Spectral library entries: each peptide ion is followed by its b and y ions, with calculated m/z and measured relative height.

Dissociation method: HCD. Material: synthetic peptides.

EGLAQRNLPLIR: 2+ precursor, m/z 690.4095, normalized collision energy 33
(175.119,999) = y1
(187.071,140) = b2
(288.203,100) = y2
(300.155,170) = b3
(371.193,50) = b4
(441.743,80) = b8 2+
(490.270,80) = b9 2+
(498.340,430) = y4
(540.835,40) = y9 2+
(546.812,50) = b10 2+
(611.424,180) = y5
(625.888,929) = y11 2+
(655.352,110) = b6
(725.467,330) = y6
(769.395,130) = b7
(882.479,330) = b8
(1092.616,310) = b10
(1205.700,310) = b11

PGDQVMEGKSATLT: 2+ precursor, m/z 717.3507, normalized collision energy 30
(120.066,98) = y1
(155.081,176) = b2
(233.150,274) = y2
(270.108,725) = b3
(334.197,39) = y3
(398.167,979) = b4
(469.237,411) = y9 2+
(492.266,20) = y5
(497.235,999) = b5
(515.237,98) = b10 2+
(550.756,98) = b11 2+
(601.280,157) = b12 2+
(620.361,59) = y6
(628.276,431) = b6
(640.314,59) = y12 2+
(657.822,215) = b13 2+
(677.383,353) = y7
(757.319,470) = b7
(806.425,255) = y8
(814.340,98) = b8
(937.466,548) = y9
(942.435,196) = b9
(1029.467,78) = b10
(1036.534,196) = y10
(1100.504,157) = b11
(1164.593,137) = y11
(1201.552,157) = b12
(1279.620,39) = y12
(1314.636,20) = b13
(1336.641,78) = y13

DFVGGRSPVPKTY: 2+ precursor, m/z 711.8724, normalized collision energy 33
(182.081,130) = y1
(263.103,509) = b2
(283.129,300) = y2
(362.171,60) = b3
(408.704,30) = b8 2+
(411.224,100) = y3
(419.193,10) = b4
(458.238,10) = b9 2+
(506.764,20) = b10 2+
(508.277,460) = y4
(531.291,20) = y10 2+
(580.825,40) = y11 2+
(607.345,40) = y5
(621.336,310) = b12 2+
(632.315,80) = b6
(654.359,40) = y12 2+
(719.347,60) = b7
(816.400,20) = b8
(915.468,999) = b9
(1004.552,20) = y9
(1061.574,150) = y10
(1140.616,80) = b11
(1160.642,40) = y11

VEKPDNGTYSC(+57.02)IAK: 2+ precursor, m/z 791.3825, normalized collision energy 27
(147.113,30) = y1
(218.150,80) = y2
(229.118,60) = b2
(357.213,60) = b3
(569.293,50) = b5
(613.280,110) = y11 2+
(677.327,519) = y12 2+
(741.360,40) = y6
(741.848,60) = y13 2+
(899.429,30) = y8
(1013.472,100) = y9
(1128.499,40) = y10
(1225.552,999) = y11
(1364.615,30) = b12
(1435.652,40) = b13

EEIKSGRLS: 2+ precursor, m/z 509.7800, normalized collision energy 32
(106.050,70) = y1
(219.134,40) = y2
(259.092,410) = b2
(324.195,180) = y6 2+
(372.177,20) = b3
(380.737,210) = y7 2+
(400.717,40) = b7 2+
(432.257,190) = y4
(445.259,70) = y8 2+
(457.259,50) = b8 2+
(519.289,999) = y5
(647.383,739) = y6
(760.468,270) = y7
(889.510,10) = y8

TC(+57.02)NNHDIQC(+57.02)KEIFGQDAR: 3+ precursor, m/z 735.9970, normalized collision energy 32
(175.119,304) = y1
(246.156,999) = y2
(262.086,174) = b2
(546.263,478) = y5
(627.230,130) = b5
(676.325,87) = y11 2+
(693.331,912) = y6
(700.788,348) = b11 2+
(742.257,261) = b6
(757.330,130) = b12 2+
(790.380,87) = y13 2+
(806.416,739) = y7
(855.341,217) = b7
(858.910,174) = y14 2+
(935.458,739) = y8
(972.953,87) = y16 2+
(983.400,261) = b8
(1063.553,130) = y9
(1143.431,174) = b9
(1223.584,130) = y10

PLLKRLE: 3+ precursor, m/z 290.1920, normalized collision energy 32
(148.060,110) = y1
(209.126,10) = y3 2+
(211.144,130) = b2
(261.145,40) = y2
(273.174,20) = y4 2+
(304.716,20) = b5 2+
(324.228,30) = b3
(329.716,90) = y5 2+
(386.258,30) = y6 2+
(417.246,280) = y3
(545.341,999) = y4
(658.425,679) = y5

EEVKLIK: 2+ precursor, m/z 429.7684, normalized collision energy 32
(147.113,999) = y1
(259.092,270) = b2
(260.197,390) = y2
(300.726,160) = y5 2+
(358.161,50) = b3
(373.281,360) = y3
(486.256,50) = b4
(501.376,370) = y4
(599.340,150) = b5
(600.444,360) = y5
(729.487,90) = y6

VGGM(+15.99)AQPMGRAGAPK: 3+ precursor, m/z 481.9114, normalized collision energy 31
(147.113,30) = y1
(157.097,170) = b2
(214.119,100) = b3
(244.166,280) = y2
(328.696,20) = y7 2+
(361.154,50) = b4
(372.224,20) = y4
(394.216,20) = y8 2+
(432.191,30) = b5
(442.742,729) = y9 2+
(506.771,70) = y10 2+
(542.290,280) = y11 2+
(560.250,30) = b6
(565.266,10) = b12 2+
(600.784,30) = b13 2+
(615.808,90) = y12 2+
(644.318,250) = y13 2+
(656.384,80) = y7
(672.829,999) = y14 2+
(787.424,60) = y8
(884.477,929) = y9
(1012.536,60) = y10
(1083.573,60) = y11

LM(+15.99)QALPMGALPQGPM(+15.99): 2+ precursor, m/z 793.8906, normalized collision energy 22
(166.053,864) = y1
(263.106,270) = y2
(320.127,243) = y3
(389.185,54) = b3
(460.222,243) = b4
(545.239,999) = y5
(573.307,513) = b5
(658.323,216) = y6
(729.360,54) = y7
(786.381,216) = y8
(801.400,54) = b7
(929.458,189) = b9
(1014.475,702) = y10
(1042.542,378) = b10
(1127.559,27) = y11
(1267.654,189) = b12
(1324.675,108) = b13

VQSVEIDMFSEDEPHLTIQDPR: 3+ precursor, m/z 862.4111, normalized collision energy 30
(175.119,50) = y1
(228.134,200) = b2
(272.172,999) = y2
(315.166,100) = b3
(515.257,10) = y4
(543.277,20) = b5
(628.341,10) = y5
(729.389,80) = y6
(768.868,10) = y13 2+
(842.473,20) = y7
(907.923,40) = y15 2+
(965.436,20) = y16 2+
(1021.978,30) = y17 2+
(1076.585,100) = y9
(1086.499,40) = y18 2+
(1136.529,20) = b10
(1179.550,50) = y20 2+
(1205.627,10) = y10
(1265.572,40) = b11
(1536.729,10) = y13